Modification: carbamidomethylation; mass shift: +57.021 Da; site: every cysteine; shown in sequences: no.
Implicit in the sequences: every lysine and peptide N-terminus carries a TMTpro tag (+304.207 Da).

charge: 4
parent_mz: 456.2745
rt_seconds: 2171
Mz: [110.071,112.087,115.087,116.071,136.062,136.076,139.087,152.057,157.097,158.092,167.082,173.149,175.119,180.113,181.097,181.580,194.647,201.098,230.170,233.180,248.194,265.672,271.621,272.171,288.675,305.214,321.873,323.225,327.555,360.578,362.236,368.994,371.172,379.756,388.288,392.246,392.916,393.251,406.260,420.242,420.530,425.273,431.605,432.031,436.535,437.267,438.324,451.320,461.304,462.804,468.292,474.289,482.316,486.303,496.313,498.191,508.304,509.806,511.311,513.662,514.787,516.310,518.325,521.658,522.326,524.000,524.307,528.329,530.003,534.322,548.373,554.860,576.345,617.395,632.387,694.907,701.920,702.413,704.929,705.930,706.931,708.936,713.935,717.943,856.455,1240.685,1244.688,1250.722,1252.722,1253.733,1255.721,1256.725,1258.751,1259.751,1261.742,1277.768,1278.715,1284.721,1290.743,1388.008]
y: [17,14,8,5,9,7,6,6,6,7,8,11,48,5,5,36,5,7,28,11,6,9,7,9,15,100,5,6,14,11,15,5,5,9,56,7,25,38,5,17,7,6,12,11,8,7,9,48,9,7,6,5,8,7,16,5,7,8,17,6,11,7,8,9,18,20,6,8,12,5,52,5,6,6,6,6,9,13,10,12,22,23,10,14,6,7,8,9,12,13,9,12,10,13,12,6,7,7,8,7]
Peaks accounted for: {"y(1) +K": 451.320, "y(2) +P": 548.373, "y(6)^2+": 701.920, "b(1) +D": 420.242, "b(2) +R": 576.345, "b(2)^2+": 288.675, "y(3)-H3PO4": 617.395, "b(3)-NH3^2+": 496.313, "a(1)": 392.246, "imm. R-NH3": 112.087, "intact tag": 305.214}
Possible peptides:
* DRKVS[Phospho]PK, almost certain
Mods: phosphorylation on S5
Elemental formula: C59[13C]21H140N15[15N]6O23P
Precursor mass error: -0.3 ppm
Matched intensity: 23%
Bonds covered: 4 of 6
From protein: Vacuolar protein sorting-associated protein 11 homolog (VPS11, Q9H270)
Organism: Homo sapiens
Measured neutral mass: 1821.069 Da

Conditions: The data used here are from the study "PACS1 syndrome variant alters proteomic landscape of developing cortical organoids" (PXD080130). Species: Homo sapiens. Recorded for this sample: material: cortical organoids. The enzyme used for digestion was trypsin. These are HCD spectra acquired on Orbitrap Fusion Lumos.